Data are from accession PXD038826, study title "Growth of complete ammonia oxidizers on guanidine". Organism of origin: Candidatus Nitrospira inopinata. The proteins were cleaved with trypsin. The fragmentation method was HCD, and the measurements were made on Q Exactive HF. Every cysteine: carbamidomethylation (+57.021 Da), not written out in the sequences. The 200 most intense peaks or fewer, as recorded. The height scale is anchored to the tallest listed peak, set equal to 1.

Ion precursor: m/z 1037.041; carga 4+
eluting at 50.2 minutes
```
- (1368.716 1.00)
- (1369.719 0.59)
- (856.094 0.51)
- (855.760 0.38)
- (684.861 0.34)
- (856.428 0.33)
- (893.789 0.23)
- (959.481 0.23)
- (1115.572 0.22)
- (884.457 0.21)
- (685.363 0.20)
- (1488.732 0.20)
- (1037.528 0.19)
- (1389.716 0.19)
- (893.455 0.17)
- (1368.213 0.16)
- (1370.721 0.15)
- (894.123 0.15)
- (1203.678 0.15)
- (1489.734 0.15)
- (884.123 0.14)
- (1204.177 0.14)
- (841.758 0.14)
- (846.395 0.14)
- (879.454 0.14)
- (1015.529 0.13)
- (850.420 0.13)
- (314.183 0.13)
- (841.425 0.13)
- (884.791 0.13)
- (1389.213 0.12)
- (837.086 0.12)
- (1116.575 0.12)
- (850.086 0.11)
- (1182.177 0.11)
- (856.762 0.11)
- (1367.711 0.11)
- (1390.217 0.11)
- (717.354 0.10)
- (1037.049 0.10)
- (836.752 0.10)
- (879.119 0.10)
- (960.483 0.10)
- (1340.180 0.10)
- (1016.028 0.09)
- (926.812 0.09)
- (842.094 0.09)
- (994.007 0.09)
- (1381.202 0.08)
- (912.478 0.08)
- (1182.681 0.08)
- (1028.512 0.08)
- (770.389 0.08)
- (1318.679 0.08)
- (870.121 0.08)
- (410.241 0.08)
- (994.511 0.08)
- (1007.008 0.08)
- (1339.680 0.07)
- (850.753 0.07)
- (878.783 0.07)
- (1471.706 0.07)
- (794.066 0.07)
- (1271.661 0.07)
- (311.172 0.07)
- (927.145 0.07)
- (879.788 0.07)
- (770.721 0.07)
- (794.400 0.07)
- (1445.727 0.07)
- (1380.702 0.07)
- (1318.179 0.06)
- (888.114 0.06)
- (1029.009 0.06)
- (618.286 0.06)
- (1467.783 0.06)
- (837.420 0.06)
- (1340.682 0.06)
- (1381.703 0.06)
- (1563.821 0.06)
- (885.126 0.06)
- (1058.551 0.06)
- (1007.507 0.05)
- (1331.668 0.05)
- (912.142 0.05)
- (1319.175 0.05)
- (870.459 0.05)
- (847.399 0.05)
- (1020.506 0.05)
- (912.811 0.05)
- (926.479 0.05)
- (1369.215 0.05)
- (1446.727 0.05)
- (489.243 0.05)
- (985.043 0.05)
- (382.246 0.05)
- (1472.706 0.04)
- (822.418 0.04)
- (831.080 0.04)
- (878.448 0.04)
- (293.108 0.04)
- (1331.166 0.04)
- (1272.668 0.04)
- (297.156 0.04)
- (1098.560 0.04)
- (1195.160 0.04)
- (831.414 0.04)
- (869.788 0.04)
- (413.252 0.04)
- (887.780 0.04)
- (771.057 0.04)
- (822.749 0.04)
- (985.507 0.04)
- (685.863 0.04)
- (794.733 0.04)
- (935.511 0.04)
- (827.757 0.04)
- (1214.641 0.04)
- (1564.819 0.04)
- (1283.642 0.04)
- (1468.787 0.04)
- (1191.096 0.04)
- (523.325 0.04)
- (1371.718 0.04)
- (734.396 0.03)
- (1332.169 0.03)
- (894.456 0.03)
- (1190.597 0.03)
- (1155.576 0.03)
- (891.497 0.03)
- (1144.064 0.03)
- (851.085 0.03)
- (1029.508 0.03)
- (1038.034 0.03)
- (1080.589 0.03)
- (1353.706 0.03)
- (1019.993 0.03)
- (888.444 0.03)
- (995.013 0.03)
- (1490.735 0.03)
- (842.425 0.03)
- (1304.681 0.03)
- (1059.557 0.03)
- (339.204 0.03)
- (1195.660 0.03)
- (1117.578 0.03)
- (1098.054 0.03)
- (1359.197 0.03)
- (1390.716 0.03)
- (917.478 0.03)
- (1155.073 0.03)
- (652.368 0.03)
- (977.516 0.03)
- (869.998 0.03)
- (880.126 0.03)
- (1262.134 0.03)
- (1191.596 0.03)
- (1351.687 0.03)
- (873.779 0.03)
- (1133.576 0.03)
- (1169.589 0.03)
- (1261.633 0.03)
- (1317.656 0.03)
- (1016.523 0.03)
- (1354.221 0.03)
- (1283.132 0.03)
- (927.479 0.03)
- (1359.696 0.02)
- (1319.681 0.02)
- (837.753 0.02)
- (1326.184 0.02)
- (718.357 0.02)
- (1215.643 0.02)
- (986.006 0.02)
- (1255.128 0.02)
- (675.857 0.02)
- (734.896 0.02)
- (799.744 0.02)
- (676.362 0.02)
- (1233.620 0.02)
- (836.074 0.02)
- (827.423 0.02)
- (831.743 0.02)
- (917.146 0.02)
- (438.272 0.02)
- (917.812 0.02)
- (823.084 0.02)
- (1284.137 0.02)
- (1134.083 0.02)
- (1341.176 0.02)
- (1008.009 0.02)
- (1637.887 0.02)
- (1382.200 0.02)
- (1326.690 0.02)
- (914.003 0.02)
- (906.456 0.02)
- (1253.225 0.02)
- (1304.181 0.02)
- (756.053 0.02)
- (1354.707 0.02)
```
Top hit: YVFVALRGSSPLTGDHK(+43.01)DAHNAQGLVPGVGVIEVEQEGR, 85%
Molecular formula: C181H286N54O58 | Calculated mass: 4144.1090 Da | Backbone bonds with an ion: 19 of 38 | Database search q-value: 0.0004 | From protein: YncE family protein (NITINOP_0139, A0A0S4KS31) | Residues: 350-388 | Organism: Candidatus Nitrospira | Precursor neutral mass: 4144.135 Da | Residues whose order the peaks leave open: Y1-S10, P11-D15, H16-D18, A19-H20, Q36-R39
Ions assigned: 311.17 -> int PGVG | 410.24 -> int PGVGV | 489.24 -> y4 | 523.33 -> int PGVGVI | 618.29 -> y5 | 675.86 -> y13-18^2 | 676.36 -> y13-18^2+i | 684.86 -> y13^2 | 685.36 -> y13^2+i | 685.86 -> y13^2+2i | 717.35 -> y6 | 718.36 -> y6+i | 734.40 -> y14^2 | 734.90 -> y14^2+i | 770.39 -> b21^3 | 770.72 -> b21^3+i | 771.06 -> b21^3+2i | 794.07 -> b22^3 | 794.40 -> b22^3+i | 794.73 -> b22^3+2i | 836.75 -> b23^3 | 837.09 -> b23^3+i | 837.42 -> b23^3+2i | 837.75 -> b23^3+3i | 846.40 -> y7 | 847.40 -> y7+i | 855.76 -> b24^3 | 856.09 -> b24^3+i | 856.43 -> b24^3+2i | 856.76 -> b24^3+3i | 893.46 -> b25^3 | 893.79 -> b25^3+i | 894.12 -> b25^3+2i | 894.46 -> b25^3+3i | 926.48 -> b26^3 | 926.81 -> b26^3+i | 927.15 -> b26^3+2i | 927.48 -> b26^3+3i | 959.48 -> y8 | 960.48 -> y8+i | 994.01 -> b18^2 | 994.51 -> b18^2+i | 995.01 -> b18^2+2i | 1058.55 -> y9 | 1059.56 -> y9+i | 1080.59 -> b10 | 1098.05 -> b20^2 | 1098.56 -> b20^2+i | 1115.57 -> y10 | 1116.58 -> y10+i | 1117.58 -> y10+2i | 1155.07 -> b21^2 | 1155.58 -> b21^2+i | 1190.60 -> b22^2 | 1191.10 -> b22^2+i | 1191.60 -> b22^2+2i | 1214.64 -> y11 | 1215.64 -> y11+i | 1271.66 -> y12 | 1272.67 -> y12+i | 1283.13 -> b24^2 | 1283.64 -> b24^2+i | 1284.14 -> b24^2+2i | 1331.17 -> b25-17^2 | 1331.67 -> b25-17^2+i | 1332.17 -> b25-17^2+2i | 1339.68 -> b25^2 | 1340.18 -> b25^2+i | 1340.68 -> b25^2+2i | 1341.18 -> b25^2+3i | 1351.69 -> y13-17 | 1368.72 -> y13 | 1369.72 -> y13+i | 1370.72 -> y13+2i | 1371.72 -> y13+3i | 1380.70 -> b26-17^2 | 1381.20 -> b26-17^2+i | 1381.70 -> b26-17^2+2i | 1382.20 -> b26-17^2+3i | 1389.21 -> b26^2 | 1389.72 -> b26^2+i | 1390.22 -> b26^2+2i | 1390.72 -> b26^2+3i | 1467.78 -> y14 | 1468.79 -> y14+i | 1563.82 -> b15 | 1564.82 -> b15+i | 1637.89 -> y16